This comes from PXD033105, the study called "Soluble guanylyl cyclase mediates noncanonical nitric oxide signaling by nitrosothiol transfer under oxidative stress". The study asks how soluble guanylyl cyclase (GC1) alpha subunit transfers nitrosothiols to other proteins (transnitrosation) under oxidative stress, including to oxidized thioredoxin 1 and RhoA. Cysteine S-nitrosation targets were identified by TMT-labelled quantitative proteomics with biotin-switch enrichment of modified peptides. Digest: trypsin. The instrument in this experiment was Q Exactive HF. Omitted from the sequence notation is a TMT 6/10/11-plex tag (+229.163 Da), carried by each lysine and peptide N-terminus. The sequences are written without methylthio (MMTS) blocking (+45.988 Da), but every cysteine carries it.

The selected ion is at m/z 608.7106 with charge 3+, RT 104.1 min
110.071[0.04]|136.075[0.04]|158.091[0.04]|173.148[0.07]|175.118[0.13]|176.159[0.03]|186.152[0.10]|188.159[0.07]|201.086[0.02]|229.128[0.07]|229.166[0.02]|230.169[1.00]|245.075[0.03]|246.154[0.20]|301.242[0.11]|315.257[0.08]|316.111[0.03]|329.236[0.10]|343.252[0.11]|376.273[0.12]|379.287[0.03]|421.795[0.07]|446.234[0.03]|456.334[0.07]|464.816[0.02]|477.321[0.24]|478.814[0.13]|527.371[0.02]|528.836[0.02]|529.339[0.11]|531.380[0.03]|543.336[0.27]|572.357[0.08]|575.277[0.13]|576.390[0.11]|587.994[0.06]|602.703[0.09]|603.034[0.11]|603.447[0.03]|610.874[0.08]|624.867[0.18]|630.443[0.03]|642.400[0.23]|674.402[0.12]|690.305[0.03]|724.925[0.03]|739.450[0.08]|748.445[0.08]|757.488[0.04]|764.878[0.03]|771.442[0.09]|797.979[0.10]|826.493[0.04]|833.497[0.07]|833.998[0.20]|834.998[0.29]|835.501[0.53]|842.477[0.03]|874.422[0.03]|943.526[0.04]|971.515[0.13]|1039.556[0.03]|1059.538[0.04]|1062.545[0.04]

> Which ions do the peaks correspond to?
y(1) +K (376.273), y(2) +T (477.321), y(3) +V (576.390), y(4) +Y (739.450), y(7) +GNE (1039.556), y(9)++ +KV (748.445), b(1) +V (329.236), b(4)++ +KVG (421.795), b(5)++ +N (478.814), b(6)++ +E (543.336), b(7)++ +Y (624.867), b(8)++ +V (674.402), b(9)++ +T (724.925), a(1) (301.242), prec-H2O+++ (602.703), prec-NH3+++ (603.034), Imm-Y (136.075), intact tag (230.169)

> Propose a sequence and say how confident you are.
1. VKVGNEYVTK (0.99)

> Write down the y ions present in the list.
y1, y2, y3, y4, y7 and y9.

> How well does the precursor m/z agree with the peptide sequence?
Calculated m/z: 608.7114; error: -1.4 ppm.

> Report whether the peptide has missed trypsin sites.
The count is 1, after K2.